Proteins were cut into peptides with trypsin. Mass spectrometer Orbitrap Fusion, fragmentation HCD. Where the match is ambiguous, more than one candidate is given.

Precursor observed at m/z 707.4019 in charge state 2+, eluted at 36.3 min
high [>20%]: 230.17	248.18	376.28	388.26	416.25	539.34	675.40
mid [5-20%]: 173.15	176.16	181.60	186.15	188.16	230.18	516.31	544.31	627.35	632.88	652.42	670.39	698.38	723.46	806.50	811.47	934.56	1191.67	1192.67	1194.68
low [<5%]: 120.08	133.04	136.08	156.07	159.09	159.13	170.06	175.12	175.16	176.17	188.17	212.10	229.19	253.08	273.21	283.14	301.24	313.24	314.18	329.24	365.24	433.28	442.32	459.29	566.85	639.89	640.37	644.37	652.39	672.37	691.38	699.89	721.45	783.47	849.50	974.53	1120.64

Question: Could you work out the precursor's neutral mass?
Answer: 1412.789 Da, from (m/z − 1.00728) × 2.

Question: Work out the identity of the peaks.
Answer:
376.28  y1 +K[+229.1629]
539.34  y2 +Y
652.42  y3 +L
723.46  y4 +A
416.25  b1 +[+229.1629]-W
544.31  b2 +Q
806.50  y5-CH4SO
934.56  y6-CH4SO
627.35  b3-CH4SO
698.38  b4-CH4SO
811.47  b5-CH4SO
974.53  b6-CH4SO
388.26  a1
516.31  a2
675.40  p-CH4SO++
136.08  immonium Y
159.09  immonium W
230.17  tag ion

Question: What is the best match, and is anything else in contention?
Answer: [+229.1629]-WQM[+15.9949]ALYK[+229.1629]
Probability correct: 99%
Close rivals: none found

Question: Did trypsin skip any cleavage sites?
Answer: No missed sites.

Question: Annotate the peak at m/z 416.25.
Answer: Peak m/z 416.25 -> b1: the first residue (W), charge 1+.